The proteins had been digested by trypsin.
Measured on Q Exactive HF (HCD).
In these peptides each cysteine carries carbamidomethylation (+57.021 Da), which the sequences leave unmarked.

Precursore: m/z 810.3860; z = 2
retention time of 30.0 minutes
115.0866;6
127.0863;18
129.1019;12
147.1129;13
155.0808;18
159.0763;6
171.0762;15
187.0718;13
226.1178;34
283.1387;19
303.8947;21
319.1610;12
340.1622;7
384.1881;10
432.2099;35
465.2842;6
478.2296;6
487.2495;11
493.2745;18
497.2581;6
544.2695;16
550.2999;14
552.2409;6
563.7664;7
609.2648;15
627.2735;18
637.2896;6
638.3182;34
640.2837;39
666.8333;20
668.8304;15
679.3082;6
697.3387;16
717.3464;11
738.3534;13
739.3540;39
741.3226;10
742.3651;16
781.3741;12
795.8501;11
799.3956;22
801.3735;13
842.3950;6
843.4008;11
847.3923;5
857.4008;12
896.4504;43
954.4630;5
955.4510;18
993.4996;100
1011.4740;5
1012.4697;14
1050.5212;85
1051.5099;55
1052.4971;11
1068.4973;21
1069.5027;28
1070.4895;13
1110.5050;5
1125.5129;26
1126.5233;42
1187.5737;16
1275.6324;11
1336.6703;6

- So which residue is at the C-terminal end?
  Lysine (K).

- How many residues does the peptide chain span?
  It has 18 residues.

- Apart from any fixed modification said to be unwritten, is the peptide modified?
  No, there is none to report.

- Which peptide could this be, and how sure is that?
  GETGPQGPPGPTGPAGDK
Est. probability: 99%

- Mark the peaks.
  993.4996 [y11]; 1050.5212 [y12]; 896.4504 [y10]; 638.3182 [y14 2+]; 226.1178 [int PQ]; 799.3956 [y9]; 666.8333 [y15 2+]; 283.1387 [int GPQ]; 627.2735 [b7]; 127.0863 [int GP-CO]; 155.0808 [int GP]; 544.2695 [y6]; 742.3651 [y8]; 609.2648 [b7-H2O]; 801.3735 [precursor-H2O 2+]; 187.0718 [b2]; 147.1129 [y1]; 319.1610 [y3]; 781.3741 [y9-H2O]; 129.1019 [y1-H2O]; 717.3464 [y16 2+]; 487.2495 [y5]; 1275.6324 [y14]; 384.1881 [int TGPQ]; 340.1622 [int GPQG]; 552.2409 [b6-H2O]; 497.2581 [y11 2+]; 159.0763 [a2]